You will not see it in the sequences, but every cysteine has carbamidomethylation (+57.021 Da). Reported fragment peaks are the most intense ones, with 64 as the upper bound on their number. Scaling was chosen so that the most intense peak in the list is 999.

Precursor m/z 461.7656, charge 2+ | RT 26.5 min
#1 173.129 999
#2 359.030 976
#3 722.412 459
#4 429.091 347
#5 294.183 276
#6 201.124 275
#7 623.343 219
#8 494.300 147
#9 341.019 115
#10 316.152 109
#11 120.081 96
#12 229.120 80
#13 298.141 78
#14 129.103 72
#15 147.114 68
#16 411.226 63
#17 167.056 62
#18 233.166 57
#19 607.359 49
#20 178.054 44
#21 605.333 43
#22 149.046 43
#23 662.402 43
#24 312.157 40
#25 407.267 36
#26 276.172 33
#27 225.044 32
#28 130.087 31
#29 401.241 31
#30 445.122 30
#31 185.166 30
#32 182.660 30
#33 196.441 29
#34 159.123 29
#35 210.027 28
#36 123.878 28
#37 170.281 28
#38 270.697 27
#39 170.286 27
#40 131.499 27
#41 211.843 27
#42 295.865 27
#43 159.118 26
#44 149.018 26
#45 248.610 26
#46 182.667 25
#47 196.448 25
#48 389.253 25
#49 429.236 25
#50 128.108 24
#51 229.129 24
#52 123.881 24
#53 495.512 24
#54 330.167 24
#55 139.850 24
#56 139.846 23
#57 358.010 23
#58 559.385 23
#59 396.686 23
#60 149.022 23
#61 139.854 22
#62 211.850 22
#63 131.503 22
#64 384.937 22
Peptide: SLVESIFK [99%]
Precursor error: -0.5 ppm | Matched intensity: 55% | Protein match: Abortive infection protein-like C-terminal domain-containing protein (KsCSTR_08560, A0A6G7GL30) | Organism: Kuenenia stuttgartiensis | Precursor neutral mass: 921.517 Da | Order taken from the database: S1-L2
Peak identities:
120.081,Imm-F
129.103,y1-H2O
130.087,y1-NH3
147.114,y1
173.129,a2
201.124,b2
229.120,internal VE
276.172,y2-H2O
294.183,y2
298.141,internal VES-H2O
312.157,internal ESI-H2O
316.152,internal VES
330.167,internal ESI
401.241,a4
407.267,y3
411.226,b4-H2O
429.236,b4
494.300,y4
605.333,y5-H2O
623.343,y5
722.412,y6

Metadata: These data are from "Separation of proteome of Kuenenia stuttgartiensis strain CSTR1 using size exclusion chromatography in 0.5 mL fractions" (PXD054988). The biological material was derived from Candidatus Kuenenia stuttgartensis. The peptides result from digestion with trypsin. The spectra come from Orbitrap Fusion, and fragmentation was by HCD.